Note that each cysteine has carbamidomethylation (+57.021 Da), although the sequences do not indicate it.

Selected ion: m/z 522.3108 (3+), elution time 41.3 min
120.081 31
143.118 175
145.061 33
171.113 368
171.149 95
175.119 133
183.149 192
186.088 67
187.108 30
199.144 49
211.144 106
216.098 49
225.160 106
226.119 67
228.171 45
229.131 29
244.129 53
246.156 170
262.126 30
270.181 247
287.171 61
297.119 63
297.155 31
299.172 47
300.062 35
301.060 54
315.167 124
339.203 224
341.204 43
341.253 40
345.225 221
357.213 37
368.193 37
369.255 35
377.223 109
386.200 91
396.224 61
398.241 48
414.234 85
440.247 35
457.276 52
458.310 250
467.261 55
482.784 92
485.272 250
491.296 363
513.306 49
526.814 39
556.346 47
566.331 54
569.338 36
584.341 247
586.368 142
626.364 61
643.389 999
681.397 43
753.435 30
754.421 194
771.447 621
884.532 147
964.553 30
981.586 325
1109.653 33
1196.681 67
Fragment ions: 175.12 (y1) | 246.16 (y2) | 345.23 (y3) | 458.31 (y4) | 586.37 (y5) | 643.39 (y6) | 771.45 (y7) | 884.53 (y8) | 981.59 (y9) | 491.30 (y9++) | 526.81 (y10++) | 1109.65 (y11) | 1196.68 (y12) | 171.11 (b2) | 270.18 (b3) | 513.31 (b6) | 584.34 (b7) | 681.40 (b8) | 229.13 (y2-NH3) | 569.34 (y5-NH3) | 626.36 (y6-NH3) | 754.42 (y7-NH3) | 964.55 (y9-NH3) | 482.78 (y9-NH3++) | 566.33 (b7-H2O) | 143.12 (a2) | 556.35 (a7) | 145.06 (int(SG)) | 171.15 (int(VV-CO)) | 183.15 (int(PL-CO)) | 186.09 (int(QG)) | 187.11 (int(VS)) | 199.14 (int(VV)) | 211.14 (int(PL)) | 216.10 (int(SGA)) | 226.12 (int(GAP)) | 244.13 (int(VSG)) | 299.17 (int(LQG)) | 315.17 (int(VSGA)) | 339.20 (int(PLQ)) | 357.21 (int(AVVS)) | 396.22 (int(PLQG)) | 398.24 (int(GQLV))
Proposed peptide: VAVVSGAPLQGQLVAR, 99%
Modifications: none | Formula: C69H121N21O20 | Calculated mass: 1563.9097 Da | Precursor mass error: +0.6 ppm | Cleavages seen: 14 of 15 | Species: Homo sapiens | Precursor neutral mass: 1563.911 Da | Residues whose order the peaks leave open: V1-A2

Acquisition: The specimen is from Homo sapiens. Fragmentation by HCD.